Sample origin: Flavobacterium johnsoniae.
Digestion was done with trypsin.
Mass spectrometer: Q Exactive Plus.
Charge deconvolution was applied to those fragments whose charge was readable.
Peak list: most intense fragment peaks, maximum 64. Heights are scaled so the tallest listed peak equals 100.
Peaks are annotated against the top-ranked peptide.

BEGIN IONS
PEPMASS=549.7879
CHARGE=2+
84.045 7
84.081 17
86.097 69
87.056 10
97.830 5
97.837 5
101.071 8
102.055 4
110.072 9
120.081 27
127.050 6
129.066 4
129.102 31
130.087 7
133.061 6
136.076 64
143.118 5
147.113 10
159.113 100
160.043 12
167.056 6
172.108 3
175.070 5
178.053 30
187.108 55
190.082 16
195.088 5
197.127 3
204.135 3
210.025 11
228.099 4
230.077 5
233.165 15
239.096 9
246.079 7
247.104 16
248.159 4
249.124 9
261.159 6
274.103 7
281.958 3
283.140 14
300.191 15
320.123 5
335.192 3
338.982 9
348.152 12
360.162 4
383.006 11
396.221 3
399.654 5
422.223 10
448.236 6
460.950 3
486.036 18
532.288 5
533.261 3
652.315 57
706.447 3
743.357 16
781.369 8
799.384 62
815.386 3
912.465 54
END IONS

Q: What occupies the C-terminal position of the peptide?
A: Lysine [K].

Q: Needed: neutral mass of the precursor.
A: 1097.561 Da, which is the difference m/z − 1.00728 multiplied by 2.

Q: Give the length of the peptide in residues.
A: A total of 10 residues.

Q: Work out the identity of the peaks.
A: y1 = 147.113 | y2 = 248.159 | y3 = 335.192 | y4 = 422.223 | y6 = 652.315 | y7 = 799.384 | y8 = 912.465 | b2 = 187.108 | b3 = 300.191 | y1-H2O = 129.102 | y1-NH3 = 130.087 | y5-H2O = 533.261 | y7-H2O = 781.369 | a2 = 159.113 | SS internal = 175.070 | LF-CO internal = 233.165 | FT internal = 249.124 | LF internal = 261.159 | immonium E-H2O = 84.045 | immonium K-NH3 = 84.081 | immonium L/I = 86.097 | immonium E = 102.055 | immonium F = 120.081

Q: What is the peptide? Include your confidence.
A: {"SVLFTESSTK": "99%"}

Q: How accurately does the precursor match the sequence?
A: Expected m/z 549.7875; deviation +0.7 ppm.

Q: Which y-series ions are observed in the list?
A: y1, y2, y3, y4, y6, y7 and y8.

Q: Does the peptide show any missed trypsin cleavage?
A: Zero missed sites.